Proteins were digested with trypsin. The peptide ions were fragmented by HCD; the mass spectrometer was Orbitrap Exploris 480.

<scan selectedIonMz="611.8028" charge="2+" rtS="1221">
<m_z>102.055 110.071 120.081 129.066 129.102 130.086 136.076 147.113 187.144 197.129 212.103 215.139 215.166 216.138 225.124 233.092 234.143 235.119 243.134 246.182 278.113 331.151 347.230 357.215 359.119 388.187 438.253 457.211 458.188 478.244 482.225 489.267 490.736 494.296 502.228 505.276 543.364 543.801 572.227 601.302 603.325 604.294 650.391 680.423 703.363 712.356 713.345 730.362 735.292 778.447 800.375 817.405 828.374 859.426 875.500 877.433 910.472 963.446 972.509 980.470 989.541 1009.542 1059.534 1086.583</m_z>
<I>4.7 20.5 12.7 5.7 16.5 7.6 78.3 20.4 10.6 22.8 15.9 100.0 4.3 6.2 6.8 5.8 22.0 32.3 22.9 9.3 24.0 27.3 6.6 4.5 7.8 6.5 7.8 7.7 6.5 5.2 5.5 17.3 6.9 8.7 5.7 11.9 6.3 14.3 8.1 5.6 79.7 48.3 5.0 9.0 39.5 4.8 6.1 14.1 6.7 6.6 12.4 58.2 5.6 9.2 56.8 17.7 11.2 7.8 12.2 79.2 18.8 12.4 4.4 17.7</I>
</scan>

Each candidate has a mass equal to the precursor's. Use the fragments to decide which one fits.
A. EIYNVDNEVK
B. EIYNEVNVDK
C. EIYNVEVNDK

A; EIYNVDNEVK. Counting the matched b and y ions gives 9 for A, 6 for B and 7 for C.

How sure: 99%
Peak assignments: 102.055 [a1], 129.102 [y1-H2O], 130.086 [y1-NH3], 136.076 [Imm-Y], 147.113 [y1], 215.139 [a2], 225.124 [b2-H2O], 243.134 [b2], 246.182 [y2], 278.113 [int YN], 357.215 [y3-H2O], 359.119 [int DNE], 388.187 [b3-H2O], 458.188 [int VDNE], 482.225 [y8-NH3(2+)], 489.267 [y4], 490.736 [y8(2+)], 502.228 [b4-H2O], 601.302 [b5-H2O], 604.294 [y5], 703.363 [y6], 800.375 [y7-NH3], 817.405 [y7], 963.446 [y8-NH3], 980.470 [y8]